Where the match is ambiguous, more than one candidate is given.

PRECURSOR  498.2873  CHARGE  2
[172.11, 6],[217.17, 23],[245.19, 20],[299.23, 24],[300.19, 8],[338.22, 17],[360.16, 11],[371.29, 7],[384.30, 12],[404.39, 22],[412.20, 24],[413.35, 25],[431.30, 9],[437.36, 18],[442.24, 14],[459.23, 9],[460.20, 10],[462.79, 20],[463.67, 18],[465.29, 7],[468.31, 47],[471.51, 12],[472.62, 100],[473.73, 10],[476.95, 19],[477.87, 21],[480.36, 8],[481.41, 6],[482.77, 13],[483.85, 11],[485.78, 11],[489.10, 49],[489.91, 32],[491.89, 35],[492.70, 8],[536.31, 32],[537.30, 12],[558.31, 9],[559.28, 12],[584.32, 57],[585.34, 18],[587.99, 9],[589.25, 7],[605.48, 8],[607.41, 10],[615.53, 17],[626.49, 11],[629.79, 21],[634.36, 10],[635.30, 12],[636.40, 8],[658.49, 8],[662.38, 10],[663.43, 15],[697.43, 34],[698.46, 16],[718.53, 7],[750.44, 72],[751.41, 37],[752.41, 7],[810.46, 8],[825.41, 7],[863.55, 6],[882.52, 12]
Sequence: IGQIFVYR
Chance of being right: 99%
Modified residues: none
Formula: C48H74N12O11
Matched intensity: 28%
Backbone bonds with an ion: 6 of 7
Fragment ions:
[172.11, 6] <?>,[217.17, 23] <?>,[245.19, 20] <?>,[299.23, 24] <b3>,[300.19, 8] <?>,[338.22, 17] <y2>,[360.16, 11] <?>,[371.29, 7] <?>,[384.30, 12] <a4>,[404.39, 22] <?>,[412.20, 24] <b4>,[413.35, 25] <y6^2>,[431.30, 9] <?>,[437.36, 18] <y3>,[442.24, 14] <?>,[459.23, 9] <?>,[460.20, 10] <?>,[462.79, 20] <?>,[463.67, 18] <?>,[465.29, 7] <?>,[468.31, 47] <?>,[471.51, 12] <?>,[472.62, 100] <?>,[473.73, 10] <?>,[476.95, 19] <?>,[477.87, 21] <?>,[480.36, 8] <?>,[481.41, 6] <?>,[482.77, 13] <?>,[483.85, 11] <?>,[485.78, 11] <?>,[489.10, 49] <parent-H2O^2>,[489.91, 32] <?>,[491.89, 35] <?>,[492.70, 8] <?>,[536.31, 32] <?>,[537.30, 12] <?>,[558.31, 9] <?>,[559.28, 12] <b5>,[584.32, 57] <y4>,[585.34, 18] <y4 isotope>,[587.99, 9] <?>,[589.25, 7] <?>,[605.48, 8] <?>,[607.41, 10] <?>,[615.53, 17] <?>,[626.49, 11] <?>,[629.79, 21] <?>,[634.36, 10] <?>,[635.30, 12] <?>,[636.40, 8] <?>,[658.49, 8] <b6>,[662.38, 10] <?>,[663.43, 15] <?>,[697.43, 34] <y5>,[698.46, 16] <y5 isotope>,[718.53, 7] <?>,[750.44, 72] <?>,[751.41, 37] <?>,[752.41, 7] <?>,[810.46, 8] <?>,[825.41, 7] <y6>,[863.55, 6] <?>,[882.52, 12] <y7>

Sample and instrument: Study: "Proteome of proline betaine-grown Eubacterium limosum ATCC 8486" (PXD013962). This one is from Eubacterium limosum. Digestion of the proteins employed trypsin. Note that the instrument was Orbitrap Fusion. Low-resolution MS/MS; allow 0.5 m/z on fragment masses.